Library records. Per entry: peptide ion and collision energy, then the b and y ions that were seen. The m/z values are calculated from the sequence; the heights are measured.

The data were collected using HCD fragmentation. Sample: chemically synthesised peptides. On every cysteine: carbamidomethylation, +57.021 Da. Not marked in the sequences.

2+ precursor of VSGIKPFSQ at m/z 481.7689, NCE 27
{147.076, 22} <y1>;
{187.108, 43} <b2>;
{234.108, 18} <y2>;
{244.129, 5} <b3>;
{357.213, 5} <b4>;
{432.235, 4} <y8²⁺>;
{478.230, 43} <y4>;
{606.325, 33} <y5>;
{719.409, 8} <y6>;
{729.429, 11} <b7>;
{776.430, 88} <y7>;
{816.461, 15} <b8>;
{863.462, 100} <y8>

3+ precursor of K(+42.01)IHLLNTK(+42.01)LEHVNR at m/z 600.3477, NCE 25
{175.119, 4} <y1>;
{263.148, 11} <y4²⁺>;
{284.197, 12} <b2>;
{289.162, 6} <y2>;
{327.670, 6} <y5²⁺>;
{381.237, 2} <b6²⁺>;
{384.212, 8} <y6²⁺>;
{388.230, 10} <y3>;
{421.256, 14} <b3>;
{431.761, 1} <b7²⁺>;
{469.264, 5} <y7²⁺>;
{516.814, 12} <b8²⁺>;
{519.788, 8} <y8²⁺>;
{525.289, 22} <y4>;
{534.340, 8} <b4>;
{573.356, 5} <b9²⁺>;
{576.810, 11} <y9²⁺>;
{633.352, 29} <y10²⁺>;
{637.877, 3} <b10²⁺>;
{647.424, 5} <b5>;
{654.332, 29} <y5>;
{689.894, 32} <y11²⁺>;
{706.406, 12} <b11²⁺>;
{755.941, 7} <b12²⁺>;
{758.423, 100} <y12²⁺>;
{761.467, 6} <b6>;
{767.416, 27} <y6>;
{812.962, 4} <b13²⁺>;
{814.965, 5} <y13²⁺>;
{862.515, 7} <b7>;
{937.521, 4} <y7>;
{1032.620, 9} <b8>;
{1038.569, 1} <y8>;
{1145.704, 4} <b9>;
{1265.696, 3} <y10>;
{1274.747, 4} <b10>

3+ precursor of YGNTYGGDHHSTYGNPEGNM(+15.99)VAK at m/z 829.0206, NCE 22
{431.210, 20} <y8²⁺>;
{812.824, 100} <b15²⁺>;
{861.413, 60} <y8>;
{943.908, 80} <y18²⁺>;
{1025.440, 60} <y19²⁺>;
{1075.964, 20} <y20²⁺>

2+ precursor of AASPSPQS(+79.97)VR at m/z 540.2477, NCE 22
{143.081, 8} <b2>;
{175.119, 4} <y1>;
{230.114, 17} <b3>;
{274.187, 2} <y2>;
{333.652, 1} <y5²⁺>;
{377.168, 2} <y6²⁺>;
{414.198, 4} <b5>;
{425.695, 100} <y7²⁺>;
{469.211, 82} <y8²⁺>;
{504.729, 3} <y9²⁺>;
{639.310, 2} <b7>;
{666.297, 14} <y5>;
{753.329, 6} <y6>;
{850.382, 32} <y7>;
{937.414, 6} <y8>

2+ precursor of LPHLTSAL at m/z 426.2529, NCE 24
{132.102, 100} <y1>;
{203.139, 22} <y2>;
{211.144, 2} <b2>;
{290.171, 5} <y3>;
{325.187, 2} <b6²⁺>;
{348.203, 7} <b3>;
{360.706, 9} <b7²⁺>;
{369.711, 1} <y7²⁺>;
{391.219, 3} <y4>;
{461.287, 9} <b4>;
{562.335, 12} <b5>;
{641.362, 2} <y6>;
{649.367, 18} <b6>;
{720.404, 96} <b7>;
{738.414, 12} <y7>

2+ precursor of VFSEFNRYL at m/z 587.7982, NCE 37
{132.102, 1} <y1>;
{247.144, 14} <b2>;
{295.165, 2} <y2>;
{334.176, 2} <b3>;
{451.266, 3} <y3>;
{538.264, 2} <y8²⁺>;
{565.309, 11} <y4>;
{712.378, 35} <y5>;
{841.420, 18} <y6>;
{880.431, 2} <b7>;
{928.452, 100} <y7>;
{1075.521, 23} <y8>